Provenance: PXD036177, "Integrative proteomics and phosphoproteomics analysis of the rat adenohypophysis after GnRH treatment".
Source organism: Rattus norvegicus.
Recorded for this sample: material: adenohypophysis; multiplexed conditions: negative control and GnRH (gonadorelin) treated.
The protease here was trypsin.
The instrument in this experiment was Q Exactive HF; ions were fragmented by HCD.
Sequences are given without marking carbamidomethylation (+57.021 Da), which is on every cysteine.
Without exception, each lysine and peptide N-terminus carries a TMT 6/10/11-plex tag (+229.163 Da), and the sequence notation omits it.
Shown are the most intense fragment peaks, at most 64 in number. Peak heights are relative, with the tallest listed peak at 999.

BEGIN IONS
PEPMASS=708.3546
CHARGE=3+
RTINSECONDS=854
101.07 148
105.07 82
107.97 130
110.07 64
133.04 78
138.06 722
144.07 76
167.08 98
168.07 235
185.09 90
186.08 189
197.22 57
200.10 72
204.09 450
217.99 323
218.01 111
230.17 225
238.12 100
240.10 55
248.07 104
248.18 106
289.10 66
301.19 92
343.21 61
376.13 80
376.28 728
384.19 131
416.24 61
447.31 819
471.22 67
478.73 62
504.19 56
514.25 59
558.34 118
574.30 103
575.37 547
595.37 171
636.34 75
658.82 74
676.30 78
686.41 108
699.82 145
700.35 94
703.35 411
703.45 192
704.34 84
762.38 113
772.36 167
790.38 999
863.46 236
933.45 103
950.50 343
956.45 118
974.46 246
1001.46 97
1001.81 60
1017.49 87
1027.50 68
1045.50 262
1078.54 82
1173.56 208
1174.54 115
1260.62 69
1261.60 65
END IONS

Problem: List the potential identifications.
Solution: GEGTESPSAQSCQQAK
Match confidence: 99%

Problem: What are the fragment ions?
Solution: 376.28 y1, 447.31 y2, 575.37 y3, 863.46 y5, 950.50 y6, 1078.54 y7, 416.24 b2, 574.30 b4, 703.35 b5, 790.38 b6, 974.46 b8, 1045.50 b9, 1173.56 b10, 558.34 y3-NH3, 686.41 y4-NH3, 658.82 y10-NH3²⁺, 772.36 b6-H2O, 956.45 b8-H2O, 1027.50 b9-H2O, 762.38 a6, 167.08 SP-H2O internal, 185.09 SP internal, 200.10 AQ internal, 248.07 SC internal, 289.10 CQ internal, 376.13 QSC internal, 384.19 PSAQ internal, 471.22 PSAQS internal, 504.19 QSCQ internal, 101.07 imm. Q, 133.04 imm. C(cam), 230.17 whole tag

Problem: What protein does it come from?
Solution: FERM, ARHGEF and pleckstrin domain-containing protein 1 (Farp1, F1LYQ8), residues 398 to 413.

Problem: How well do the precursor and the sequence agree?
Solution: With a calculated m/z of 708.3528, the error comes to +2.5 ppm.

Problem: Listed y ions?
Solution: y1, y2, y3, y5, y6 and y7.

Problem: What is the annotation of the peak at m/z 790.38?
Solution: It is b6 at m/z 790.38: the first 6 residues (GEGTES), charge 1+.